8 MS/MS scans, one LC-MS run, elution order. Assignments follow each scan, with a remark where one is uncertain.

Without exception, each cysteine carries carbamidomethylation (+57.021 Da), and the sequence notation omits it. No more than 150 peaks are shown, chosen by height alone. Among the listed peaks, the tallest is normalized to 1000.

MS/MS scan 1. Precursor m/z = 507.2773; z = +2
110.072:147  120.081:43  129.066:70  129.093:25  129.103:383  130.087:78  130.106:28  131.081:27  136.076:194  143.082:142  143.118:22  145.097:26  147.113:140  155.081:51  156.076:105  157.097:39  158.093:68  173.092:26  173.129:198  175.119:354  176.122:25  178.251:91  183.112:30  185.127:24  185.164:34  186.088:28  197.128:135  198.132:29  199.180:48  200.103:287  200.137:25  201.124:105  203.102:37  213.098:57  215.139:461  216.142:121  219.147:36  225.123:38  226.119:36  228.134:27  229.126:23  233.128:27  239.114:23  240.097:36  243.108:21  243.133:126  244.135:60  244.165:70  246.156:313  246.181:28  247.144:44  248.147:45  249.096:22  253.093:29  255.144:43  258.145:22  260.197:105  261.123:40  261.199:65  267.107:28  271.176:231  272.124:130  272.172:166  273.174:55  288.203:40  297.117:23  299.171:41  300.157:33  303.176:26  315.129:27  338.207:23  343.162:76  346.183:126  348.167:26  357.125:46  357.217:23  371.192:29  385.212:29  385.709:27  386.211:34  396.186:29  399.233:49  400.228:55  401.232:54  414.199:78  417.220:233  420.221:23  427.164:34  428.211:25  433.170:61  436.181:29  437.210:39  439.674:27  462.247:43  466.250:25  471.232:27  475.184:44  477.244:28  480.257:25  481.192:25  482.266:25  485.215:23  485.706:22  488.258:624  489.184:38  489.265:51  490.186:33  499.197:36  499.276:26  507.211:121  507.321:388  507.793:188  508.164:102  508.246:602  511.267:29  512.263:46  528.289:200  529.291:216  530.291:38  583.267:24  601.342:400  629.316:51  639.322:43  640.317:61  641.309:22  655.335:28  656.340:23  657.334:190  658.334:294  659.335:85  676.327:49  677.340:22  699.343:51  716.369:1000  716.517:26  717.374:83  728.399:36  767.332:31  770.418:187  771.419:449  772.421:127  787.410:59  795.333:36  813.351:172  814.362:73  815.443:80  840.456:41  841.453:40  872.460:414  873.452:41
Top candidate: EILEQQPR picked at isotope +1
Estimated probability: 50%
Other possibilities: ELLEQQPR picked at isotope +1 50%
Leucine and isoleucine cannot be told apart here.
Precursor neutral mass: 1012.540 Da (M+1 peak)
Assigned peaks, assuming the first:
y1-NH3 158.093
y1 175.119
y1+i 176.122
a2 215.139
a2+i 216.142
b2-H2O 225.123
b2 243.133
y2-NH3 255.144
y2 272.172
y2+i 273.174
b3-H2O 338.207
y3 400.228
y4-NH3 511.267
y4 528.289
y4+i 529.291
y4+2i 530.291
y5-H2O 639.322
y5 657.334
y5+i 658.334
y5+2i 659.335
y6 770.418
y6+i 771.419
y6+2i 772.421

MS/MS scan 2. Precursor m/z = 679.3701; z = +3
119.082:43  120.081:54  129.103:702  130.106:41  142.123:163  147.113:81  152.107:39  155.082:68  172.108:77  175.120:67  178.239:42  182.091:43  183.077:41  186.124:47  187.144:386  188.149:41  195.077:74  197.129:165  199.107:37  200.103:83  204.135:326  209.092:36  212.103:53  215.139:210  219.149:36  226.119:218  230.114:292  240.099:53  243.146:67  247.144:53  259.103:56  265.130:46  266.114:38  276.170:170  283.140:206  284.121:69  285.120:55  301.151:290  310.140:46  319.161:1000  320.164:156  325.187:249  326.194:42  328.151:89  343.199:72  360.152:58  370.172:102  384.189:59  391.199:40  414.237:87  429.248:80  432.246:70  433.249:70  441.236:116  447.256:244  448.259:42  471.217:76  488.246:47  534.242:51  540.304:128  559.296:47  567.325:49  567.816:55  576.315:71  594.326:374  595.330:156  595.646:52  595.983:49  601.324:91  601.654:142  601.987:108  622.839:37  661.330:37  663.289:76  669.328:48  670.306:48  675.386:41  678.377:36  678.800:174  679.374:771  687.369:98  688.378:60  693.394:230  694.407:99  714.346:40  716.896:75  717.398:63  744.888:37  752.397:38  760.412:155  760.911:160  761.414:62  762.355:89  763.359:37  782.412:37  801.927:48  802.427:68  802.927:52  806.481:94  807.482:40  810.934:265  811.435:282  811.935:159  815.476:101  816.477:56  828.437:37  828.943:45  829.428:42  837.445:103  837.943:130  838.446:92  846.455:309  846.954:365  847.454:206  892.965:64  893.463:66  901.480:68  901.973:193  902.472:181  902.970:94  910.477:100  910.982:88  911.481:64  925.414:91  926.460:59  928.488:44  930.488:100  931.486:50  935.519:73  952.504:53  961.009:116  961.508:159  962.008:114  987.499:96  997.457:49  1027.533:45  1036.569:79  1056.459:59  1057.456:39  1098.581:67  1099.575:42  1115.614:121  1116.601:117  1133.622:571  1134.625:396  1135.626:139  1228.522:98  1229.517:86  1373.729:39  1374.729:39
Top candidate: ITQATSGNKPTEIVFKDGK picked at isotope +2
Estimated probability: 99%
Other possibilities: -
PTMs: none; Elemental formula: C89H148N24O30; Calculated monoisotopic mass: 2033.0793 Da; Bond coverage: 16 of 18; Precursor neutral mass: 2035.088 Da (M+2 peak); Order taken from the database: G7-K9
Assigned peaks:
F immonium 120.081
y1-H2O 129.103
y1-H2O+i 130.106
y1 147.113
int QA-CO 172.108
y2-H2O 186.124
a2 187.144
a2+i 188.149
b2-H2O 197.129
int PT 199.107
int QA 200.103
y2 204.135
int TQ-H2O 212.103
b2 215.139
int VF-CO 219.149
int TQ 230.114
int NK 243.146
int VF 247.144
int SGN 259.103
int FK 276.170
y3-H2O 301.151
int PTE-H2O 310.140
y3 319.161
y3+i 320.164
b3-H2O 325.187
b3-H2O+i 326.194
int PTE 328.151
b3 343.199
int TSGN 360.152
int FKD 391.199
b4 414.237
y4-H2O 429.248
int PTEI 441.236
y4 447.256
y4+i 448.259
int PTEIV 540.304
y5-H2O 576.315
y5 594.326
y5+i 595.330
y6-H2O 675.386
int PTEIVF 687.369
int PTEIVF+i 688.378
y6 693.394
y13²⁺ 716.896
y13²⁺+i 717.398
y14²⁺ 760.412
y14²⁺+i 760.911
y14²⁺+2i 761.414
y15-H2O²⁺ 801.927
y15-NH3²⁺ 802.427
y15-NH3²⁺+i 802.927
y7 806.481
y7+i 807.482
y15²⁺ 810.934
y15²⁺+i 811.435
y15²⁺+2i 811.935
y16-H2O²⁺ 837.445
y16-NH3²⁺ 837.943
y16-NH3²⁺+i 838.446
y16²⁺ 846.455
y16²⁺+i 846.954
y16²⁺+2i 847.454
b9 901.480
y17-NH3²⁺ 901.973
y17-NH3²⁺+i 902.472
y17-NH3²⁺+2i 902.970
y17²⁺ 910.477
y17²⁺+i 910.982
y17²⁺+2i 911.481
y8 935.519
y18²⁺ 961.009
y18²⁺+i 961.508
y18²⁺+2i 962.008
y9 1036.569
y10-H2O 1115.614
y10-NH3 1116.601
y10 1133.622
y10+i 1134.625
y10+2i 1135.626

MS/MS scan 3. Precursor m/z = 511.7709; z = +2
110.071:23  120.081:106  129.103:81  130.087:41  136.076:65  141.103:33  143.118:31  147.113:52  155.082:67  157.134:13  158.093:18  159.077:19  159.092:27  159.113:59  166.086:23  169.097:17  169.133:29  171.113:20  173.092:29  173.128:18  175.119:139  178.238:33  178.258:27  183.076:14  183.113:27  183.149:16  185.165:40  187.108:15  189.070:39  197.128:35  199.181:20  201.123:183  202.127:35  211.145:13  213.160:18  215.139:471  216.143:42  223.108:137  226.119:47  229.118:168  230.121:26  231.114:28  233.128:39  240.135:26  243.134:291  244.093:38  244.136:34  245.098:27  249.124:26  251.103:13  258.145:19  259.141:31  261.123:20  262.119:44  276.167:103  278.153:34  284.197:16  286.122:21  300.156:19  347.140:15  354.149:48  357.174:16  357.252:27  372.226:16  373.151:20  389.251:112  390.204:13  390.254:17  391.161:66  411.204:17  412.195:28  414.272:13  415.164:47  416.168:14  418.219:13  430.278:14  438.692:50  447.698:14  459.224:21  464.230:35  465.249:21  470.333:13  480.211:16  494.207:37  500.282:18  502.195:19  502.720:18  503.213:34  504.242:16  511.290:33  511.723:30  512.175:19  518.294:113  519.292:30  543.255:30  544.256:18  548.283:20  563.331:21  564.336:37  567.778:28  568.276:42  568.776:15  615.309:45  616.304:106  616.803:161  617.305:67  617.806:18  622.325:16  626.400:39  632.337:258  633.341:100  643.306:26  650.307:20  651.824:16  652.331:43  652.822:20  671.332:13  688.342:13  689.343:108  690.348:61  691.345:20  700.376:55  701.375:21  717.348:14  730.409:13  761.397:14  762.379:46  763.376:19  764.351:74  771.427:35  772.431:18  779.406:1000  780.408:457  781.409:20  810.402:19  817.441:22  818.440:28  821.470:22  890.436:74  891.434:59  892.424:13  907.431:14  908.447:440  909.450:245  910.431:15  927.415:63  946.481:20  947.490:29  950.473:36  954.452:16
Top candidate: IEFNEITR picked at isotope +1
Estimated probability: 99%
Other possibilities: -
PTMs: none; Elemental formula: C45H72N12O15; Calculated monoisotopic mass: 1020.5240 Da; Bond coverage: 7 of 7; Precursor neutral mass: 1021.527 Da (M+1 peak); Order taken from the database: none
Assigned peaks:
F immonium 120.081
y1-NH3 158.093
y1 175.119
a2 215.139
a2+i 216.143
b2 243.134
int NE 244.093
b2+i 244.136
y2-NH3 259.141
int FN 262.119
y2 276.167
y3-NH3 372.226
int EFN-H2O 373.151
y3 389.251
b3 390.204
y3+i 390.254
int EFN 391.161
y4-H2O 500.282
b4 504.242
y4 518.294
y5-NH3 615.309
y5 632.337
y5+i 633.341
y6-H2O 761.397
y6-NH3 762.379
y6-NH3+i 763.376
y6 779.406
y6+i 780.408
y6+2i 781.409
y7-H2O 890.436
y7-H2O+i 891.434
y7 908.447
y7+i 909.450

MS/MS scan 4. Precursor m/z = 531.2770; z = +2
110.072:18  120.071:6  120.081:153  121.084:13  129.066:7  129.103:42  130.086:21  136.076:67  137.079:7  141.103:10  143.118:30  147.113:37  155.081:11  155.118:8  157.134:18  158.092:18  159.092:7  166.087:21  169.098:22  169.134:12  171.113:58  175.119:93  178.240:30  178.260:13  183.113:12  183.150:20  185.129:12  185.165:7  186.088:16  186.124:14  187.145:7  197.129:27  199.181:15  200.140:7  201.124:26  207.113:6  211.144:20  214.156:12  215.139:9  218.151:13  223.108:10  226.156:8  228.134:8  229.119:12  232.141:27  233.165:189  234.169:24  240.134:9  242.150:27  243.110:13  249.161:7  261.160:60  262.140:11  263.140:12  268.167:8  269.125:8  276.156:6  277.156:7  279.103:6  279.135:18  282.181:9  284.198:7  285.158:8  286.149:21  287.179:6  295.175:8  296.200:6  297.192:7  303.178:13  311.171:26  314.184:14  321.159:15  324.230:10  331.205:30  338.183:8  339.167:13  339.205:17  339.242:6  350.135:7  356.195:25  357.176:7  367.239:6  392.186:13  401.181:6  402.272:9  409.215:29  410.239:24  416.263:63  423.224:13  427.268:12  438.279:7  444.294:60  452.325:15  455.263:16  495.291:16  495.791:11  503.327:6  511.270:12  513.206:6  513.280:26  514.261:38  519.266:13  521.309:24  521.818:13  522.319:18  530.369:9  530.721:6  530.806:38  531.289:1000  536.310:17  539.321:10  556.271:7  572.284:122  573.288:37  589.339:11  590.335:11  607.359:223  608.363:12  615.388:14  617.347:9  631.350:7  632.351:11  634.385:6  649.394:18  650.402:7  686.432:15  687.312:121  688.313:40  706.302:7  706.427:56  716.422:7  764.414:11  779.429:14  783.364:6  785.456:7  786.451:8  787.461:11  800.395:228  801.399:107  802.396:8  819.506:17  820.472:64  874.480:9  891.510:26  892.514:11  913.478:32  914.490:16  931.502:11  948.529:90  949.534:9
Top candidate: FLLDYAYR picked at isotope +1
Estimated probability: 99%
Other possibilities: -
PTMs: none; Elemental formula: C52H73N11O13; Calculated monoisotopic mass: 1059.5389 Da; Bond coverage: 6 of 7; Precursor neutral mass: 1060.539 Da (M+1 peak); Order taken from the database: Y5-A6
Assigned peaks:
F immonium 120.081
F immonium+i 121.084
Y immonium 136.076
Y immonium+i 137.079
y1-NH3 158.092
y1 175.119
a2 233.165
a2+i 234.169
b2 261.160
y2-NH3 321.159
y2 338.183
int DYA 350.135
y4 572.284
y4+i 573.288
y5 687.312
y5+i 688.313
y6-NH3 783.364
y6 800.395
y6+i 801.399
y6+2i 802.396
y7 913.478
y7+i 914.490

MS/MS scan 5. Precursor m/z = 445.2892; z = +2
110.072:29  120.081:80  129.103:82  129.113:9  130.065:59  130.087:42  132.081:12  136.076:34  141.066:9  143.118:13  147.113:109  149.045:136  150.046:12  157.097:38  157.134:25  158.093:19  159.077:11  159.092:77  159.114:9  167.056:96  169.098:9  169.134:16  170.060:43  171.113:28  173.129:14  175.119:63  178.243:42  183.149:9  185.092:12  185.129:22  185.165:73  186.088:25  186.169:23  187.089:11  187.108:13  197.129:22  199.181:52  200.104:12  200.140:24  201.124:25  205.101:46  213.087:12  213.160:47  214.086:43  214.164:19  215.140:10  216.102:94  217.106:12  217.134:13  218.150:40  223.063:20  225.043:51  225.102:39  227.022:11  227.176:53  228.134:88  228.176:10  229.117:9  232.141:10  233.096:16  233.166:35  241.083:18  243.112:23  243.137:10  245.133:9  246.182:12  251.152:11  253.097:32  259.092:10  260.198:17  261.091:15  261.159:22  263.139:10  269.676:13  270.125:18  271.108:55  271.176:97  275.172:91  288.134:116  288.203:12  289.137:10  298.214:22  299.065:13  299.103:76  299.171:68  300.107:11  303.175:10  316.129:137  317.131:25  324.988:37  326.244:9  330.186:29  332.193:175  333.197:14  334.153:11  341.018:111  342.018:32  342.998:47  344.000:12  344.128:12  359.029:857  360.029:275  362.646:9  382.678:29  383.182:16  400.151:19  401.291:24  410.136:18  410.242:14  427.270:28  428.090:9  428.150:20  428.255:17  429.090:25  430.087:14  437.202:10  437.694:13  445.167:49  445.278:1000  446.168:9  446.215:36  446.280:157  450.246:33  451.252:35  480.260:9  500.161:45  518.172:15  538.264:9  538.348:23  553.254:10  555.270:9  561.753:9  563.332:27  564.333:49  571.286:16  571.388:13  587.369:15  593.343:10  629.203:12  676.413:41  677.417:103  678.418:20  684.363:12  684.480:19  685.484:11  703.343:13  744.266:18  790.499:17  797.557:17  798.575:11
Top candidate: VLLLFAGR picked at isotope +1
Estimated probability: 50%
Other possibilities: something unlisted 50%
Precursor neutral mass: 888.564 Da (M+1 peak)
Assigned peaks:
F immonium 120.081
R immonium 129.113
y1-NH3 158.093
y1 175.119
a2 185.165
a2+i 186.169
b2 213.160
y2 232.141
y3 303.175
b3 326.244
y4 450.246
y5 563.332
y5+i 564.333
y6 676.413
y6+i 677.417
y6+2i 678.418

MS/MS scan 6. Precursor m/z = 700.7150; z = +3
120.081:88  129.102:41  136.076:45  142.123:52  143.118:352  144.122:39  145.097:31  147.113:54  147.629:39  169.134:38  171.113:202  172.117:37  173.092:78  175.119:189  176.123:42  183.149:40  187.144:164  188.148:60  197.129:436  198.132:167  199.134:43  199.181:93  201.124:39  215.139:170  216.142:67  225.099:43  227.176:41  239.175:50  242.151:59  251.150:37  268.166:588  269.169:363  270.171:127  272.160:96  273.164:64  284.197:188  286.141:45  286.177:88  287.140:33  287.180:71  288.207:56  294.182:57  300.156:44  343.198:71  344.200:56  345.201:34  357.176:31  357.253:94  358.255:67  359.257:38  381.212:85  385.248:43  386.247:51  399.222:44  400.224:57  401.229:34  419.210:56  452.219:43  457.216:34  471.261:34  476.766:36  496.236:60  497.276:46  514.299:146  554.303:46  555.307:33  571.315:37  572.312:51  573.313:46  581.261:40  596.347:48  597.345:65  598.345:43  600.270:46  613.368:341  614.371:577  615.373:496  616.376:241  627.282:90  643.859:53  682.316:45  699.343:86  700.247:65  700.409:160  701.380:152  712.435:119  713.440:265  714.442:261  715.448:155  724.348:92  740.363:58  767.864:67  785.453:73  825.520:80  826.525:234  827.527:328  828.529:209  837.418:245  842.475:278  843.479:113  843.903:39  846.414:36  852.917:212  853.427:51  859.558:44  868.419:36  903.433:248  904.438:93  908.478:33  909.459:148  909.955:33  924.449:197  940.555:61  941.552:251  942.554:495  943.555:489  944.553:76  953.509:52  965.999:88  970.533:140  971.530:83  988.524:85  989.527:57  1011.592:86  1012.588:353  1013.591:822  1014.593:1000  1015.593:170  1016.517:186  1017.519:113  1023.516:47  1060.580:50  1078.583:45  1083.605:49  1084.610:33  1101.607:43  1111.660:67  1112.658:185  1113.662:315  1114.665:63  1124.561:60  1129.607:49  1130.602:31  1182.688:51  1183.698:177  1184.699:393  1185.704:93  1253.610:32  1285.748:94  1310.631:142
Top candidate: REDQAVFGIIQGGTIPELR picked at isotope +1
Estimated probability: 90%
Other possibilities: -
PTMs: none; Elemental formula: C92H151N27O29; Calculated monoisotopic mass: 2098.1171 Da; Bond coverage: 10 of 18; Precursor neutral mass: 2099.123 Da (M+1 peak); Order taken from the database: R1-A5, V6-F7, G13-I15, P16-E17
Assigned peaks:
F immonium 120.081
y1 175.119
y1+i 176.123
y2 288.207
y3-NH3 400.224
b8²⁺ 452.219
y9-H2O²⁺ 476.766
y4-NH3 497.276
y4 514.299
b5 600.270
b6-NH3 682.316
y7 785.453
y8 842.475
y8+i 843.479
b7 846.414
b8 903.433
b8+i 904.438
y9-NH3 953.509
y9 970.533
y9+i 971.530
a9 988.524
a9+i 989.527
b9 1016.517
b9+i 1017.519
a10 1101.607
b10 1129.607
b10+i 1130.602

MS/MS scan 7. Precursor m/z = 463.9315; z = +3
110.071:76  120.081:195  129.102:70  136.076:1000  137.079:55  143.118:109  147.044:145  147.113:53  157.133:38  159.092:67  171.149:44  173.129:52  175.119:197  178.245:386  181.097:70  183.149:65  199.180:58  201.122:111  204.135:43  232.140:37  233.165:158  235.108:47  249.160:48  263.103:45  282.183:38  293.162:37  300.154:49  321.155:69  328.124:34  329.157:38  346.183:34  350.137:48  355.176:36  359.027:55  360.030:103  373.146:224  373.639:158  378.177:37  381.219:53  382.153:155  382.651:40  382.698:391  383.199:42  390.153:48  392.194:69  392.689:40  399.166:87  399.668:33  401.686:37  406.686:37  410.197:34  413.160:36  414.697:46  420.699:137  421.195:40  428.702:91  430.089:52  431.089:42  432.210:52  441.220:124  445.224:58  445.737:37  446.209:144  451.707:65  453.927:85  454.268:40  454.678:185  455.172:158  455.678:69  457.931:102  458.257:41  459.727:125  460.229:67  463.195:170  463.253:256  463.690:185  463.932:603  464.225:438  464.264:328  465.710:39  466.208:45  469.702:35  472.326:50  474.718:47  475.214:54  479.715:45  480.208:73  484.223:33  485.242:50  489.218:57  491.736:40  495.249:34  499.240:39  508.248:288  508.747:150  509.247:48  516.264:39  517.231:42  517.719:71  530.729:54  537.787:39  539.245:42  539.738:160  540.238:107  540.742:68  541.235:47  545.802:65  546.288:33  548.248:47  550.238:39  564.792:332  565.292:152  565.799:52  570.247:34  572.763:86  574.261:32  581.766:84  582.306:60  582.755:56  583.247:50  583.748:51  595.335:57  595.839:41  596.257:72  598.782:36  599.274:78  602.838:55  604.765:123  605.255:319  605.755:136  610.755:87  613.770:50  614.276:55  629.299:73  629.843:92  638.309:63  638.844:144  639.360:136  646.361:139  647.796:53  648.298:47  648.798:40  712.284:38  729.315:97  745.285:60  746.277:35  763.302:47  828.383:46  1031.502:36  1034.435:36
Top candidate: LSVAPLLGEAIIR, carrying a calcium ion in place of two protons (+37.947 Da) at an undetermined site
Estimated probability: 25%
Other possibilities: something unlisted 75%
Precursor neutral mass: 1388.773 Da
Assigned peaks:
a2 173.129
y1 175.119
b2 201.122
b3-H2O 282.183
precursor-H2O³⁺ 457.931
precursor-NH3³⁺ 458.257
precursor³⁺ 463.932
precursor³⁺+i 464.264
y4 472.326
y10²⁺ 545.802
y11²⁺ 595.335
y11²⁺+i 595.839
y12-H2O²⁺ 629.843

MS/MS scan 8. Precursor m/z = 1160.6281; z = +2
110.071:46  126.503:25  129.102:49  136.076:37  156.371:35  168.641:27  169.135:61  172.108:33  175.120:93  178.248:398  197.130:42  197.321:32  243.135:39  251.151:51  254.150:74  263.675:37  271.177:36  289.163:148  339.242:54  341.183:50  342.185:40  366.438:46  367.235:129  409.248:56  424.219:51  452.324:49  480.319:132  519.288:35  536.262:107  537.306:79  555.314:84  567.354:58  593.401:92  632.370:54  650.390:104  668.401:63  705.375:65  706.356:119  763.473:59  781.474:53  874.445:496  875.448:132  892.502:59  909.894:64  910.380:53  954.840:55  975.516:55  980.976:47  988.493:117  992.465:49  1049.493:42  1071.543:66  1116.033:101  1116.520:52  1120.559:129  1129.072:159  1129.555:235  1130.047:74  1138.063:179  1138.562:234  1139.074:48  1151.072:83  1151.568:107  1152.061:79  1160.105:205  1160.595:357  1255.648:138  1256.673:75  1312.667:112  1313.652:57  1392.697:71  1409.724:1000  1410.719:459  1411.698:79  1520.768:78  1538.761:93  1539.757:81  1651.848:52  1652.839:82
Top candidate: TSPVGLLLEPGPGLNPAGLTCGAK picked at isotope +1
Estimated probability: 90%
Other possibilities: -
PTMs: only the fixed ones; Elemental formula: C102H171N27O32S; Calculated monoisotopic mass: 2318.2304 Da; Bond coverage: 9 of 23; Precursor neutral mass: 2319.242 Da (M+1 peak); Order taken from the database: T1-L6, P12-L14, P16-A17, G18-K24
Assigned peaks:
y1-H2O 129.102
int PV-CO 169.135
int PV 197.130
int LE 243.135
int PVG 254.150
int SPVG 341.183
int PVGL 367.235
b5-H2O 424.219
int PVGLL 480.319
b6-H2O 537.306
b6 555.314
int PVGLLL 593.401
b7-H2O 650.390
b7 668.401
y7 706.356
b8-H2O 763.473
b8 781.474
y9 874.445
y9+i 875.448
y10 988.493
y13 1255.648
y14 1312.667
y15-NH3 1392.697
y15 1409.724
y15+i 1410.719
y16-H2O 1520.768
y16 1538.761
y16+i 1539.757
y17 1651.848
y17+i 1652.839

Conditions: The biological source of the sample is Moorella thermoacetica ATCC 39073. Sample details: strain: ATCC 39073. Proteins were digested with trypsin. Mass spectrometer: Orbitrap Fusion Lumos. Fragmentation method: HCD.